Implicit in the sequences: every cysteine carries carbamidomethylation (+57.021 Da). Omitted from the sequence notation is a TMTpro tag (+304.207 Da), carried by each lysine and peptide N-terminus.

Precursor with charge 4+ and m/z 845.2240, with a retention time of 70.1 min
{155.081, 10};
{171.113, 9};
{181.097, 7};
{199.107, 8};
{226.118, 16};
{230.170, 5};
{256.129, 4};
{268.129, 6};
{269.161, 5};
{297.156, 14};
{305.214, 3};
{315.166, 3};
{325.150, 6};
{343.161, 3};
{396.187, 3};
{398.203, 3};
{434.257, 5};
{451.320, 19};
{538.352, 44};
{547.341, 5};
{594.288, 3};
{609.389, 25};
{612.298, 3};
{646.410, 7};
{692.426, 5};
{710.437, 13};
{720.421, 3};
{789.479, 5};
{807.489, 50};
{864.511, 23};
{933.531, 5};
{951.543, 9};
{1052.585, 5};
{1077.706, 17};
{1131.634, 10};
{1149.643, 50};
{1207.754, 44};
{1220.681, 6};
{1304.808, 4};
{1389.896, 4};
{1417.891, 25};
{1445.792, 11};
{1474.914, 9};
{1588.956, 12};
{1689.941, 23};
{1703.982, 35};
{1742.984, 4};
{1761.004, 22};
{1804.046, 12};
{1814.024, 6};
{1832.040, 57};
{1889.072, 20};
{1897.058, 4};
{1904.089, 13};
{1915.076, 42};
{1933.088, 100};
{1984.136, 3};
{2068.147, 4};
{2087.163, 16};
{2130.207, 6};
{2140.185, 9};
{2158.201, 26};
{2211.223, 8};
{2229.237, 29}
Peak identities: 451.320 (y_1 +K) | 538.352 (y_2 +S) | 609.389 (y_3 +A) | 710.437 (y_4 +T) | 807.489 (y_5 +P) | 864.511 (y_6 +G) | 951.543 (y_7 +S) | 1052.585 (y_8 +T) | 1149.643 (y_9 +P) | 1220.681 (y_10 +A) | 1445.792 (y_13 +PGA) | 434.257 (b_1 +E) | 547.341 (b_2 +L) | 646.410 (b_3 +V) | 1207.754 (b_5 +KE) | 1304.808 (b_6 +P) | 1417.891 (b_7 +L) | 1474.914 (b_8 +G) | 1588.956 (b_9 +N) | 1703.982 (b_10 +D) | 1761.004 (b_11 +G) | 1832.040 (b_12 +A) | 1933.088 (b_13 +T) | 2087.163 (b_15 +PG) | 2158.201 (b_16 +A) | 2229.237 (b_17 +A) | 692.426 (y_4-H2O) | 789.479 (y_5-H2O) | 933.531 (y_7-H2O) | 1131.634 (y_9-H2O) | 1742.984 (b_11-H2O) | 1814.024 (b_12-H2O) | 1915.076 (b_13-H2O) | 2140.185 (b_16-H2O) | 2211.223 (b_17-H2O) | 1389.896 (a_7) | 1804.046 (a_12) | 2130.207 (a_16) | 155.081 (internal PG) | 171.113 (internal LG) | 181.097 (internal TP-H2O) | 199.107 (internal TP) | 226.118 (internal PGA) | 256.129 (internal TPG) | 297.156 (internal PGAA) | 343.161 (internal PTSG) | 305.214 (tag ion)
Best candidate: ELVKEPLGNDGATPGAAPTSGPTASK, 99%
Monoisotopic mass: 3376.8660 Da | Explained intensity: 87% | Cleavages seen: 23 of 25 | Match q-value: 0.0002 | Protein match: Vacuolar protein sorting-associated protein 11 homolog (Vps11, D3ZTB4) | Species: Rattus norvegicus

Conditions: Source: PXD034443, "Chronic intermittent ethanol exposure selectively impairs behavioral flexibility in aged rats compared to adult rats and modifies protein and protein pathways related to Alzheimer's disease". organism=Rattus norvegicus. Sample conditions: material: hippocampus; time: young adult (8 weeks old at start); tmt mix: ethanol gavage and water gavage rats; fraction: 2. The sample was digested using trypsin. The instrument used was Q Exactive HF.